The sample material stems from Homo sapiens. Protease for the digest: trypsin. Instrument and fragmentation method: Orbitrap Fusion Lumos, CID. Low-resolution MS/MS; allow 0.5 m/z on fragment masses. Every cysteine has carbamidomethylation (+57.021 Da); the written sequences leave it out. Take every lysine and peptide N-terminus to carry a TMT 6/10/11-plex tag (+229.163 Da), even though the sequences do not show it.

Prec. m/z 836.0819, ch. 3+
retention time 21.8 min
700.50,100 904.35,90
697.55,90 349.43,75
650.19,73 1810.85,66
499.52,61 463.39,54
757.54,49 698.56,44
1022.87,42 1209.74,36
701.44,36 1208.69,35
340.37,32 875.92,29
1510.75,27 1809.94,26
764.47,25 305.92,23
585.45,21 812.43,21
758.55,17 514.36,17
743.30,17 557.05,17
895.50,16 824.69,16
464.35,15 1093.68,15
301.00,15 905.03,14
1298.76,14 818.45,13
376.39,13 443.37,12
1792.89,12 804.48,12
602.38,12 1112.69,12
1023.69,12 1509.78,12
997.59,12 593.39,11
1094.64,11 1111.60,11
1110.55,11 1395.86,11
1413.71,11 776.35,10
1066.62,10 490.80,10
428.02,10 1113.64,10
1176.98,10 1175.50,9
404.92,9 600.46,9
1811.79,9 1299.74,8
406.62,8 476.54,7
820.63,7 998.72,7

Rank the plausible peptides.
#1 AAAAADGPPAADGEDGQDPHSK (99%)

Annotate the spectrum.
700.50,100 [b6] 904.35,90 [y16 2+]
697.55,90 [y4] 349.43,75 [y4 2+]
650.19,73 [y10 2+] 1810.85,66 [?]
499.52,61 [y7 2+] 463.39,54 [y2]
757.54,49 [b7] 698.56,44 [y4 isotope]
1022.87,42 [b20 2+] 1209.74,36 [?]
701.44,36 [b6 isotope] 1208.69,35 [b12]
340.37,32 [?] 875.92,29 [?]
1510.75,27 [?] 1809.94,26 [b18]
764.47,25 [?] 305.92,23 [?]
585.45,21 [b5] 812.43,21 [y5]
758.55,17 [b7 isotope] 514.36,17 [b4]
743.30,17 [y12 2+] 557.05,17 [y8 2+]
895.50,16 [?] 824.69,16 [?]
464.35,15 [y2 isotope] 1093.68,15 [b11]
301.00,15 [y3 2+] 905.03,14 [?]
1298.76,14 [y10] 818.45,13 [?]
376.39,13 [y1] 443.37,12 [b3]
1792.89,12 [b18-NH3] 804.48,12 [?]
602.38,12 [?] 1112.69,12 [y8]
1023.69,12 [?] 1509.78,12 [b15]
997.59,12 [y7] 593.39,11 [?]
1094.64,11 [?] 1111.60,11 [?]
1110.55,11 [?] 1395.86,11 [?]
1413.71,11 [y11] 776.35,10 [?]
1066.62,10 [?] 490.80,10 [?]
428.02,10 [b8 2+] 1113.64,10 [y8 isotope]
1176.98,10 [?] 1175.50,9 [?]
404.92,9 [?] 600.46,9 [y3]
1811.79,9 [?] 1299.74,8 [y10 isotope]
406.62,8 [y5 2+] 476.54,7 [b9 2+]
820.63,7 [?] 998.72,7 [y7 isotope]

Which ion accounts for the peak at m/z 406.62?
The signal at m/z 406.62 is annotated y5 2+: the last 5 residues (DPHSK), charge 2+.

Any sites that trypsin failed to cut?
Count: 0.

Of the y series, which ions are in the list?
y1, y2, y3, y4, y5, y7, y8, y10, y11, y12 and y16.

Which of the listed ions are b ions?
b3, b4, b5, b6, b7, b8, b9, b11, b12, b15, b18 and b20.